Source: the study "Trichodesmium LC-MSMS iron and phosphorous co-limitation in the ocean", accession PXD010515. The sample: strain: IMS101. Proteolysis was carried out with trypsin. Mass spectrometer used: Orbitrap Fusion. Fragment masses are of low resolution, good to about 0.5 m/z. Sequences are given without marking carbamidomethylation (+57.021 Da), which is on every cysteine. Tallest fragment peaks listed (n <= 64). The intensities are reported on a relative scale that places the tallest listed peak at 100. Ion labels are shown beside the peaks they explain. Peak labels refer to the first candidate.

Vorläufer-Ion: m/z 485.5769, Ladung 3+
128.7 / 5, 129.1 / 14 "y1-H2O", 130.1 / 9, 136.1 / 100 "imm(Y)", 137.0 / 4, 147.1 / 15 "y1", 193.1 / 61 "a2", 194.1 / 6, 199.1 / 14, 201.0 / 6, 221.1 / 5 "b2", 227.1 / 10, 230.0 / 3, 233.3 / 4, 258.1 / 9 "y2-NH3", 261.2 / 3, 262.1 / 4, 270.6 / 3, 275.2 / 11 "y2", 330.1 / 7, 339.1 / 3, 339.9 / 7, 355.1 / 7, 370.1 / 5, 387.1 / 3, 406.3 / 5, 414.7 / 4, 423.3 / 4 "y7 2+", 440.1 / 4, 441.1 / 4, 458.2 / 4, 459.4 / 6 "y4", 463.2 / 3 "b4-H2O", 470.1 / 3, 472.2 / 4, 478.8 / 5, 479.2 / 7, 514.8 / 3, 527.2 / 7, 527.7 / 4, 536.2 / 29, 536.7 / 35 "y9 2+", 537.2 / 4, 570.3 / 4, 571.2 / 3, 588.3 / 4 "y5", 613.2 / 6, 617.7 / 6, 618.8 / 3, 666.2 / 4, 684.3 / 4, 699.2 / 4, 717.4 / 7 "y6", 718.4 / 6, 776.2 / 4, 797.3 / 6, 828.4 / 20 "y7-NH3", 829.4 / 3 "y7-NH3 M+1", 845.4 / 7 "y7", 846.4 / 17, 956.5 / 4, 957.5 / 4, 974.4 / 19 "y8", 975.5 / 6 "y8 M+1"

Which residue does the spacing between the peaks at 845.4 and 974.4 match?
Gap of 129.0 observed, consistent with residue mass 129.0 for glutamate (E).

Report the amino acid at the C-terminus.
The residue is lysine (K).

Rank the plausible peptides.
GYYPEQEEALKK
Match confidence: 99%
Runners-up: none found

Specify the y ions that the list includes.
y1, y2, y4, y5, y6, y7, y8 and y9.

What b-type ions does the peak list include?
b2.